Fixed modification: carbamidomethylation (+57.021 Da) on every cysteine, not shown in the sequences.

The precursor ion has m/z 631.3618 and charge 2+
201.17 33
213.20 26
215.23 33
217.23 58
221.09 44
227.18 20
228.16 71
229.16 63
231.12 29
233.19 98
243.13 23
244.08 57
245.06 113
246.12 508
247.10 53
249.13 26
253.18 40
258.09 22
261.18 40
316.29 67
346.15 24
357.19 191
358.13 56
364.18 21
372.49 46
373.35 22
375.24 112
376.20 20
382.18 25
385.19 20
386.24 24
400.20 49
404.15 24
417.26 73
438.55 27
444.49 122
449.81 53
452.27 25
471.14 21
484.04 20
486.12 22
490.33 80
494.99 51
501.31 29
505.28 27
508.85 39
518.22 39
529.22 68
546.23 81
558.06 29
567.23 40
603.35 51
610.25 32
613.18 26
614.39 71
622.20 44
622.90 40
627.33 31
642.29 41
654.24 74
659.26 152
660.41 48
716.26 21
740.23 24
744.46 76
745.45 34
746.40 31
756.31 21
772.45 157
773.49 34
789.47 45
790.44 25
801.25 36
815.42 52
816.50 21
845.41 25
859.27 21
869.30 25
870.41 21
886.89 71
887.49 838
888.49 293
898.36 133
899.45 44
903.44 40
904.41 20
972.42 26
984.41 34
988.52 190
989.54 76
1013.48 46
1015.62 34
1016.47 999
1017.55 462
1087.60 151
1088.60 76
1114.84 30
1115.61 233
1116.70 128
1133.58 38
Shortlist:
1. FLREIIDEVK	very strong
Mods: none | Elemental formula: C58H96N14O17 | Calculated monoisotopic mass: 1260.7078 Da | Precursor mass error: +1.0 ppm | Matched intensity: 65% | Cleavages seen: 8 of 9 | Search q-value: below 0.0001 | Source protein: NADPH dehydrogenase (namA, P54550) | Protein positions: 196-205 | Precursor neutral mass: 1260.709 Da | Stretches of unproven order: F1-L2
Peak identities:
b8 1016.47
b7 887.49
y2 246.12
b8 iso1 1017.55
b7 iso1 888.49
b9 1115.61
y3-H2O 357.19
a8 988.52
b6 772.45
b5 659.26
a9 1087.60
b9 iso1 1116.70
b7^2 444.49
y3 375.24
a2 233.19
b4 546.23
y4 490.33
b3 417.26
y2-H2O 228.16
b4-NH3 529.22
y5 603.35
b3-NH3 400.20
b5 iso1 660.41
b2 261.18
b6 iso1 773.49
y7 845.41
b2-H2O 243.13
y3 iso1 376.20

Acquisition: This one is from Bacillus subtilis subsp. subtilis NCIB 3610 = ATCC 6051 = DSM 10. The sample: strain: NCIB 3610; material: pellicle biofilm cells; time: 28 h. The enzyme used for digestion was trypsin. MS/MS fragmentation: HCD. The fragment scans are low resolution (about ±0.5 m/z).